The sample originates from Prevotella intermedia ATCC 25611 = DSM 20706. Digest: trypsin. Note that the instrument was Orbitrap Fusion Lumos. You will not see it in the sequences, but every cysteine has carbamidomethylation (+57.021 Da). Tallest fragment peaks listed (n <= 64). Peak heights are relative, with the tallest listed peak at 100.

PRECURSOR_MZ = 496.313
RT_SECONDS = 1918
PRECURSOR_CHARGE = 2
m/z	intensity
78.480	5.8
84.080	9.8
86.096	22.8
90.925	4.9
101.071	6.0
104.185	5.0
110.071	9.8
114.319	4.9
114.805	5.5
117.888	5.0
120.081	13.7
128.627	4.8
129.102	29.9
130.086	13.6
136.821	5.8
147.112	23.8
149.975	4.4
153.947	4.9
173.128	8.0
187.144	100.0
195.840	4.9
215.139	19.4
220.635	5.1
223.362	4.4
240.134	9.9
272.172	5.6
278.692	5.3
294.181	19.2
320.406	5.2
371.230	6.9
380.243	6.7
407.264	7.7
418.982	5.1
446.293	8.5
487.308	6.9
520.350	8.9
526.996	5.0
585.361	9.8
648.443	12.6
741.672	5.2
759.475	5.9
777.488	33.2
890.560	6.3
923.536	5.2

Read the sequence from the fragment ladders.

From precursor m/z 496.313 and charge 2+, the neutral mass comes to 990.611 Da.

Take water plus a proton (19.018) as the start and read the y series from the C-terminus:
y1 147.112: +128.094 = K
y2 294.181: +147.069 = F
y3 407.264: +113.083 = L/I
y4 520.350: +113.086 = L/I
y5 648.443: +128.093 = K
y6 777.488: +129.045 = E
y7 890.560: +113.072 = L/I
Remaining mass between the last y ion and MH+: 101.06 = T

b series, N-terminal residue first, counted from a proton (1.007):
b2 215.139: +214.132 = perhaps L/I + T (order unknown)
b(n) 585.361: +370.222 = an unassigned stretch
Going from the last b ion to the whole peptide (MH+ minus water): 388.25 = an unassigned stretch

The spectrum matches TLEKIIFK, whose calculated mass is 990.611 Da. The ladders do not distinguish L from I.

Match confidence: 99%
Peak assignments: a2 (187.144) | y6 (777.488) | y1-H2O (129.102) | y1 (147.112) | imm. L/I (86.096) | b2 (215.139) | y2 (294.181) | imm. F (120.081) | y1-NH3 (130.086) | y5 (648.443) | imm. K-NH3 (84.080) | b5 (585.361) | y4 (520.350) | y3 (407.264) | int(LEK) (371.230) | precursor-H2O++ (487.308) | y6-H2O++ (380.243) | y7 (890.560) | y6-H2O (759.475)